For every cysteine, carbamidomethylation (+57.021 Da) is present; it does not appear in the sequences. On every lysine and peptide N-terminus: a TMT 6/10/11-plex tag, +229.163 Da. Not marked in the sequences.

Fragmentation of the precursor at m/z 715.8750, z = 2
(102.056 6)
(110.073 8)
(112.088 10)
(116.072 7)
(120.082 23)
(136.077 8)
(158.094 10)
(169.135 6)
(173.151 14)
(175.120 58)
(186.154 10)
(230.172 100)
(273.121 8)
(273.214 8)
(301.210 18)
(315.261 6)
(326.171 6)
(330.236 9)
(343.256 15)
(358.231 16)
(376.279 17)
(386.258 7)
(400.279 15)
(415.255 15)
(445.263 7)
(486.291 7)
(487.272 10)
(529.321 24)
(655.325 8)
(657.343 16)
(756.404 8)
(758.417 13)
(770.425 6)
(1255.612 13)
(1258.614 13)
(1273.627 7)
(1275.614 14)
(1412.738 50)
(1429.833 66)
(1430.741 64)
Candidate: no peptide assigned
Precursor neutral mass: 1429.735 Da

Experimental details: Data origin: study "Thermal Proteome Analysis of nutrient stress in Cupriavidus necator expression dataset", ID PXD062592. In terms of species, the sample is from Cupriavidus necator H16. Sample conditions: strain: H16; material: cells. Enzymatic digestion was performed using trypsin. Instrument of acquisition: Q Exactive. Charge deconvolution was applied to those fragments whose charge was readable.